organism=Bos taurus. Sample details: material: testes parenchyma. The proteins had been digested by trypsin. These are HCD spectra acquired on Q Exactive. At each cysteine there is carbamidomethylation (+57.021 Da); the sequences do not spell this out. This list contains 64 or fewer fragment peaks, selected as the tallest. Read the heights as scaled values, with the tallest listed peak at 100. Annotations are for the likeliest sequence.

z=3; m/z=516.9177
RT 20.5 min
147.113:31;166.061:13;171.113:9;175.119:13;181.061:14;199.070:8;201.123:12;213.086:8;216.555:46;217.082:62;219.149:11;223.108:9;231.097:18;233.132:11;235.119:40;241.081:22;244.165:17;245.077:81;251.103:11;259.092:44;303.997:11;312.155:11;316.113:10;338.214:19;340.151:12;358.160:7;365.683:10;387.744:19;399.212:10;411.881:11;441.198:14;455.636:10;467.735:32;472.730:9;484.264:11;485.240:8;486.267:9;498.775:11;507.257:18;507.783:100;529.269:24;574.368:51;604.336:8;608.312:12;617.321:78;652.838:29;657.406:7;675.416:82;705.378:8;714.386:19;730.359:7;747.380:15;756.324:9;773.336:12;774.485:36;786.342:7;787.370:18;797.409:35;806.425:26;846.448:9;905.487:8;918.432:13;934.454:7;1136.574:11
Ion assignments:
147.113 → y1
217.082 → a2
245.077 → b2
316.113 → b3
411.881 → y12^3
604.336 → y5
608.312 → y12-18^2
617.321 → y12^2
652.838 → y13^2
705.378 → y6
806.425 → y7
905.487 → y8
1136.574 → y11
ID: DEAPGSSVTTEEAKK (99%)
Modified residues: none
Theoretical neutral mass: 1547.7315 Da
Matched intensity: 28%
Bonds covered: 8 of 14
Protein: X-ray repair cross-complementing protein 5 (XRCC5, A0AAA9T9H6)
Position in protein: 690-704